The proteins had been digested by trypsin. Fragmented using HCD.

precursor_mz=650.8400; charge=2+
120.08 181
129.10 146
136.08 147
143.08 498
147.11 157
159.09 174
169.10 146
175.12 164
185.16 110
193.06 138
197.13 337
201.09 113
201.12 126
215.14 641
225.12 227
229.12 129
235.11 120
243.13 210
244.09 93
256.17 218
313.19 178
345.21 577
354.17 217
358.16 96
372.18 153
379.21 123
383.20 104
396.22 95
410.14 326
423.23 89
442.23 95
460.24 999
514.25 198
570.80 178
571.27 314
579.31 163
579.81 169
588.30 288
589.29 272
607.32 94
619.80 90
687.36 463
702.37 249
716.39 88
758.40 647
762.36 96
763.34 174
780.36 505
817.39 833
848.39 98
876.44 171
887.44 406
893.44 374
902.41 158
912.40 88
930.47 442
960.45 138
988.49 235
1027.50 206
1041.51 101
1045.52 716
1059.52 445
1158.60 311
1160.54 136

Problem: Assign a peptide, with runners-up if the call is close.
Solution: (carb)-VLGTEAVQDPTK (very high, 99%)

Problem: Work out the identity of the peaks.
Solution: 129.10 [y1-H2O+]; 143.08 [b1+]; 147.11 [y1+]; 201.09 [EA internal]; 244.09 [QD internal]; 256.17 [b2+]; 313.19 [b3+]; 345.21 [y3+]; 396.22 [b4-H2O+]; 442.23 [y4-H2O+]; 460.24 [y4+]; 514.25 [y10-H2O++]; 570.80 [y11-H2O++]; 571.27 [y5-NH3+]; 588.30 [y5+]; 687.36 [y6+]; 758.40 [y7+]; 887.44 [y8+]; 988.49 [y9+]; 1027.50 [y10-H2O+]; 1045.52 [y10+]; 1158.60 [y11+]

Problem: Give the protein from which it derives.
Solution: U4/U6 small nuclear ribonucleoprotein Prp3 (PRPF3, O43395), residues 484 to 495.

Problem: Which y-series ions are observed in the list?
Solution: y1, y3, y4, y5, y6, y7, y8, y9, y10 and y11.